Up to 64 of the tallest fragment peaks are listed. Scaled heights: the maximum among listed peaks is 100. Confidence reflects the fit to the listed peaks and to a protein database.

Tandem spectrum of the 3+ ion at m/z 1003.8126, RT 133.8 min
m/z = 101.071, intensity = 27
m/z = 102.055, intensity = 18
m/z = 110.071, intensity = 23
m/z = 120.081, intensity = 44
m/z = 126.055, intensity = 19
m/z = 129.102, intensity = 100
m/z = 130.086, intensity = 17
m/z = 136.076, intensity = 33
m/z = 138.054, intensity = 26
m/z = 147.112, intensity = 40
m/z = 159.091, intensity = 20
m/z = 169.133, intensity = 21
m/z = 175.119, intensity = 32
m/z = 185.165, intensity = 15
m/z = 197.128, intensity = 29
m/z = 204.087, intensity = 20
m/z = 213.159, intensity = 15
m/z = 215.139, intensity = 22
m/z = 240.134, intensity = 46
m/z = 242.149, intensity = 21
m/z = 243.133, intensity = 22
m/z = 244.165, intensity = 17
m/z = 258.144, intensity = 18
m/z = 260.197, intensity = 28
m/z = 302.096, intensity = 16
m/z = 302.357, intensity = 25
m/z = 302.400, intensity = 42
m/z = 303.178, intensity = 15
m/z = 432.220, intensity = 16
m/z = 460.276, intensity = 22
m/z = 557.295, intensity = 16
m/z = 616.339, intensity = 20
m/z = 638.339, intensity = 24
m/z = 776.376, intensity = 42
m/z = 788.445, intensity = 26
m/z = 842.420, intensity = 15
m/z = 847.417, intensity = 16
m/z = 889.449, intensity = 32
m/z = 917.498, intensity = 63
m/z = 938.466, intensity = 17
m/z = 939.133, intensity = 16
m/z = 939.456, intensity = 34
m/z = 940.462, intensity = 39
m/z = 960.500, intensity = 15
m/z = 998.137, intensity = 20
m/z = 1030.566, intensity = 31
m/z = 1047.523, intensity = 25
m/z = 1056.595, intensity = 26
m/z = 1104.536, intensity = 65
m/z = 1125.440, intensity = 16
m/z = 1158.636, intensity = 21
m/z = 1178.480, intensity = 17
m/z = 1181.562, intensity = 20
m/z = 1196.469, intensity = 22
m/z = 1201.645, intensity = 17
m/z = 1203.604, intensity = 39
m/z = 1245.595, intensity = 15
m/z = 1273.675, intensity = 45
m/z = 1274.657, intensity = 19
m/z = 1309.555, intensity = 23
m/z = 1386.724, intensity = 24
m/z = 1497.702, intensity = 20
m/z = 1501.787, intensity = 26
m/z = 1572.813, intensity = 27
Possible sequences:
1. EKDFEETMDALQADIDQLEAEKAELK [0.99]
PTMs: none | Formula: C128H205N31O50S | Theoretical neutral mass: 3008.4172 Da | Cleavages seen: 16 of 25 | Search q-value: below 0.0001 | Protein's organism: Mus musculus | Order taken from the database: E1-K2, D3-F4, E5-D9, A20-K22, A23-E24
Peak identities: 101.071 -> imm. Q, 102.055 -> a1, 120.081 -> imm. F, 129.102 -> y1-H2O, 130.086 -> y1-NH3, 147.112 -> y1, 240.134 -> b2-H2O, 258.144 -> b2, 260.197 -> y2, 460.276 -> y4, 788.445 -> y7, 842.420 -> y15-NH3 2+, 917.498 -> y8, 998.137 -> prec-NH3 3+, 1030.566 -> y9, 1125.440 -> b9, 1158.636 -> y10, 1178.480 -> b10-H2O, 1196.469 -> b10, 1245.595 -> y22 2+, 1273.675 -> y11, 1309.555 -> b11, 1386.724 -> y12, 1501.787 -> y13, 1572.813 -> y14

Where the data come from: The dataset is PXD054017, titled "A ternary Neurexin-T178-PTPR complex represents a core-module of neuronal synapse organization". The study's record names Mus musculus and Rattus norvegicus. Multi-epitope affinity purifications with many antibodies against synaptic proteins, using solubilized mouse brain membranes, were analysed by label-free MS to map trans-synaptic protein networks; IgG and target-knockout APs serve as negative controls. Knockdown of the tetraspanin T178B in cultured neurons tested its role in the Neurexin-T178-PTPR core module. Conditions of this sample: material: brain membrane fraction; treatment: none (input membranes); method: Q Exactive HF-X, HCD top25. Proteins were subjected to digestion with trypsin. Fragmentation was carried out by HCD.